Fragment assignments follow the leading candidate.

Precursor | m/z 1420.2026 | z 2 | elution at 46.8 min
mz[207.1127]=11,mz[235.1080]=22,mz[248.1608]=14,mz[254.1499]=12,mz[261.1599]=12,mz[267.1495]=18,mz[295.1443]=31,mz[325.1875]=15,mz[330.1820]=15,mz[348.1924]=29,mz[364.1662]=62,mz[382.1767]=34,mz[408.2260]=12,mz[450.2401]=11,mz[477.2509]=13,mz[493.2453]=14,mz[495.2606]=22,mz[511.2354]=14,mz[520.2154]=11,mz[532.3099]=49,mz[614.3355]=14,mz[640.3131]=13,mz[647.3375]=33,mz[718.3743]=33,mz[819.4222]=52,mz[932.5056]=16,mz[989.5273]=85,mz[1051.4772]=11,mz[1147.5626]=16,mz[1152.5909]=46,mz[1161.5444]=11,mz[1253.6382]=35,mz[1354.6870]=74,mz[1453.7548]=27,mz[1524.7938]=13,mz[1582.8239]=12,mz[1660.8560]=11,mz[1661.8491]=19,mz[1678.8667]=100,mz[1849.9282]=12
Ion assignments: 248.1608 -> y2 +TK, 532.3099 -> y5 +GNL, 647.3375 -> y6 +N(deam), 718.3743 -> y7 +A, 819.4222 -> y8 +T, 932.5056 -> y9 +L, 989.5273 -> y10 +G, 1152.5909 -> y11 +Y, 1253.6382 -> y12 +T, 1354.6870 -> y13 +T, 1453.7548 -> y14 +V, 1524.7938 -> y15 +A, 1678.8667 -> y17 +PG, 1849.9282 -> y19 +GN, 295.1443 -> b2 +FF, 382.1767 -> b3 +S, 1161.5444 -> b10, 1660.8560 -> y17-H2O, 1661.8491 -> y17-NH3, 1147.5626 -> y23-NH3++, 364.1662 -> b3-H2O, 511.2354 -> b4-H2O, 267.1495 -> a2, 207.1127 -> internal FS-CO, 235.1080 -> internal FS, 261.1599 -> internal FL, 325.1875 -> internal PGAV, 330.1820 -> internal SFL-H2O, 348.1924 -> internal SFL, 495.2606 -> internal FSFL
Candidate: FFSFLYGQGNPGAVTTYGLTAN(deam)GNLTK
Confidence: 98%
Modifications: deamidation on N22; Elemental formula: C131H191N31O40; Calculated mass: 2838.3865 Da; Explained intensity: 88%; Species: Flavobacterium johnsoniae; Measured neutral mass: 2838.391 Da

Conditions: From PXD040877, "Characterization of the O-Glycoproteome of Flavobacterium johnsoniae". Organism(s): Flavobacterium johnsoniae UW101. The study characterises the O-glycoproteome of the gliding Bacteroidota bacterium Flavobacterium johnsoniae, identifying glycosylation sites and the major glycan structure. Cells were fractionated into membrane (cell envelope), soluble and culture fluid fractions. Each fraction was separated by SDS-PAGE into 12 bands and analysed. Experimental condition: strain: UW101; extract: SDS-PAGE gel bands, trypsin digest. For digestion, trypsin was used. Instrument used: Orbitrap Fusion Lumos.